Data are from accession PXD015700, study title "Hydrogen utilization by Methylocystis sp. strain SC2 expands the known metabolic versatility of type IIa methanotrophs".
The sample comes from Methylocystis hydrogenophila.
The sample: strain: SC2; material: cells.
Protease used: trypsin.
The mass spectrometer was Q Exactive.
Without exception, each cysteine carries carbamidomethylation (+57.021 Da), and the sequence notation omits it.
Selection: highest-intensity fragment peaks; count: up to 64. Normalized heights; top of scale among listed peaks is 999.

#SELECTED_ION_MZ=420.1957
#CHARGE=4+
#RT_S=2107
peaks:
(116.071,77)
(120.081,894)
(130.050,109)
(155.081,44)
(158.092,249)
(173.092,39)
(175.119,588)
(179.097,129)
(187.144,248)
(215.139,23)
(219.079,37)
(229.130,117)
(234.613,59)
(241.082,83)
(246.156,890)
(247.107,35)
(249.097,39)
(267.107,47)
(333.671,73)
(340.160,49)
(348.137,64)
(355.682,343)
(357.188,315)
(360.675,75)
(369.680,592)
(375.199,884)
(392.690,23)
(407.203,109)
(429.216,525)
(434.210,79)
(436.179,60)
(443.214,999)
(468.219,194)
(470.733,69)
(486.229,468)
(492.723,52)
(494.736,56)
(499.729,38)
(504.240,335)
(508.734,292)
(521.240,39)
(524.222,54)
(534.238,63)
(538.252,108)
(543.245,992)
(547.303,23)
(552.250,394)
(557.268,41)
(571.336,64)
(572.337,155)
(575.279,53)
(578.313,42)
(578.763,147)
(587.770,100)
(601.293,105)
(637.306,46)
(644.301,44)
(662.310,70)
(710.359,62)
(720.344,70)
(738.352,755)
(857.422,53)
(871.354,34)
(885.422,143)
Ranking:
1. TLDRDHFMSAEEAR - confident, 99%
Error: -2.4 ppm | Intensity explained: 79%
Peak assignments:
443.214: b7^2
543.245: b9-18^2
120.081: immonium F
246.156: y2
375.199: y3
738.352: b6
369.680: b6^2
175.119: y1
486.229: y4-18
552.250: b9^2
504.240: y4
357.188: y3-18
508.734: b8^2
158.092: y1-17
187.144: a2
578.763: b10-18^2
885.422: b7
179.097: y3-18^2
229.130: y2-17
601.293: b5
587.770: b10^2
434.210: b7-18^2
360.675: b6-18^2
662.310: y6
720.344: b6-18
710.359: a6
524.222: internal DRDH
857.422: a7
575.279: y5
644.301: y6-18
557.268: y5-18
499.729: b8-18^2
219.079: internal MS
215.139: b2